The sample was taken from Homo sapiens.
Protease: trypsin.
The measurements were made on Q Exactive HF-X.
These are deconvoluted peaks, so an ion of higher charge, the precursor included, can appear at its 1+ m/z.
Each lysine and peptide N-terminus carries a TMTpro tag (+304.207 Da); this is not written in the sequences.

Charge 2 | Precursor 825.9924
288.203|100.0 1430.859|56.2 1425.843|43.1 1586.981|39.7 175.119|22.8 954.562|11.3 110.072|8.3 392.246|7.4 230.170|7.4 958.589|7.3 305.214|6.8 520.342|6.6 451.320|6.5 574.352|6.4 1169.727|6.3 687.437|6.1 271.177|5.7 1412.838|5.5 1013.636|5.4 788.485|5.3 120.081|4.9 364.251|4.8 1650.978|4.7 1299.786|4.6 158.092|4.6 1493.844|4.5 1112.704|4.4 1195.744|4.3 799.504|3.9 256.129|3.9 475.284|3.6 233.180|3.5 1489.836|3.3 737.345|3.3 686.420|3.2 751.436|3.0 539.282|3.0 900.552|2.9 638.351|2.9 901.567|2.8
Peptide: SM(+15.99)VLTLGLIDLR
How sure: 0.99
Modifications: oxidation on M2
Chemical formula: C67[13C]7H132N16[15N]2O21S
Monoisotopic mass: 1649.9711 Da
Backbone bonds with an ion: 8 of 11
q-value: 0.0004
Neutral mass: 1649.970 Da
Residues whose order the peaks leave open: G7-D10
Identified fragments: y(1)-NH3 158.092, y(1) 175.119, y(2)-NH3 271.177, y(2) 288.203, intact tag 305.214, a(1) 364.251, b(1) 392.246, b(2)-CH4SO 475.284, b(2) 539.282, b(3)-CH4SO 574.352, b(3) 638.351, y(6) 686.420, b(4)-CH4SO 687.437, b(4) 751.436, b(5)-CH4SO 788.485, y(7) 799.504, y(8) 900.552, b(6)-CH4SO 901.567, b(7)-CH4SO 958.589, y(9) 1013.636, y(10) 1112.704, y(11)-CH4SO 1195.744, b(10)-CH4SO 1299.786, prec 1650.978